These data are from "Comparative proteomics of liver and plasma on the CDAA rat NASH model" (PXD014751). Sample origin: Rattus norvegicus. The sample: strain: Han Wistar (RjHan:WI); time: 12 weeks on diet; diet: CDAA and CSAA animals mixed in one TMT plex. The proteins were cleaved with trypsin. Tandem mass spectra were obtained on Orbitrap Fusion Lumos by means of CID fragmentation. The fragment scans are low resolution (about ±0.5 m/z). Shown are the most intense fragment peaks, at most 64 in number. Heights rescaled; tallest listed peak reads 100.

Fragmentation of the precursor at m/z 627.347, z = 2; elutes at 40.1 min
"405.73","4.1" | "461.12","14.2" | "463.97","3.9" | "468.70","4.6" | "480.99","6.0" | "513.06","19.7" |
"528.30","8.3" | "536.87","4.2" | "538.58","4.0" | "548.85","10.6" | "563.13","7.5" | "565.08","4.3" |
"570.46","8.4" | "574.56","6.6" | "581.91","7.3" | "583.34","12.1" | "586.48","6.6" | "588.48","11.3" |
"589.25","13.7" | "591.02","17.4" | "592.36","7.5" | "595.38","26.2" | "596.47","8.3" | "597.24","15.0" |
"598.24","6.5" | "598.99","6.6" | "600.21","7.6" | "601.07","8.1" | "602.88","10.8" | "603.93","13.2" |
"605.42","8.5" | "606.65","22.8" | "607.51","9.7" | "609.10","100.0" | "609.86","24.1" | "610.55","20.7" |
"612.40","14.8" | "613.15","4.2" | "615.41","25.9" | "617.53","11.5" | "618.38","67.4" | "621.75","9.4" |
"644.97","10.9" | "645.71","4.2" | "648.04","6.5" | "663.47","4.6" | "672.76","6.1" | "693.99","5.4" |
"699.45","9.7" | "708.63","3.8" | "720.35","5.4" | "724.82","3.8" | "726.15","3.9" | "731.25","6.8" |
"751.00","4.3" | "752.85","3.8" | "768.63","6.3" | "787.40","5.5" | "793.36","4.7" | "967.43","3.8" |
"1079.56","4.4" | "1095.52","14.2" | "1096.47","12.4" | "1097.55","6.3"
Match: [TMT6plex]-GLQQHQTGR (highly likely)
PTMs: a TMT 6/10/11-plex tag on the N-terminus; Elemental formula: C49[13C]4H89N18[15N]O16; Bond coverage: 4 of 8; Order not shown by the fragments: L2-Q3, Q4-H5, Q6-G8
Fragment matches:
"405.73","4.1" ? | "461.12","14.2" y4 | "463.97","3.9" ? | "468.70","4.6" ? | "480.99","6.0" ? | "513.06","19.7" ? |
"528.30","8.3" b3 | "536.87","4.2" ? | "538.58","4.0" ? | "548.85","10.6" ? | "563.13","7.5" ? | "565.08","4.3" ? |
"570.46","8.4" ? | "574.56","6.6" ? | "581.91","7.3" ? | "583.34","12.1" ? | "586.48","6.6" ? | "588.48","11.3" ? |
"589.25","13.7" ? | "591.02","17.4" ? | "592.36","7.5" ? | "595.38","26.2" ? | "596.47","8.3" ? | "597.24","15.0" ? |
"598.24","6.5" ? | "598.99","6.6" ? | "600.21","7.6" ? | "601.07","8.1" ? | "602.88","10.8" ? | "603.93","13.2" ? |
"605.42","8.5" ? | "606.65","22.8" ? | "607.51","9.7" ? | "609.10","100.0" ? | "609.86","24.1" ? | "610.55","20.7" ? |
"612.40","14.8" ? | "613.15","4.2" ? | "615.41","25.9" ? | "617.53","11.5" ? | "618.38","67.4" p-H2O++ | "621.75","9.4" ? |
"644.97","10.9" ? | "645.71","4.2" ? | "648.04","6.5" ? | "663.47","4.6" ? | "672.76","6.1" ? | "693.99","5.4" ? |
"699.45","9.7" ? | "708.63","3.8" ? | "720.35","5.4" ? | "724.82","3.8" ? | "726.15","3.9" ? | "731.25","6.8" ? |
"751.00","4.3" ? | "752.85","3.8" ? | "768.63","6.3" ? | "787.40","5.5" ? | "793.36","4.7" b5 | "967.43","3.8" y8 |
"1079.56","4.4" b8 | "1095.52","14.2" ? | "1096.47","12.4" ? | "1097.55","6.3" ?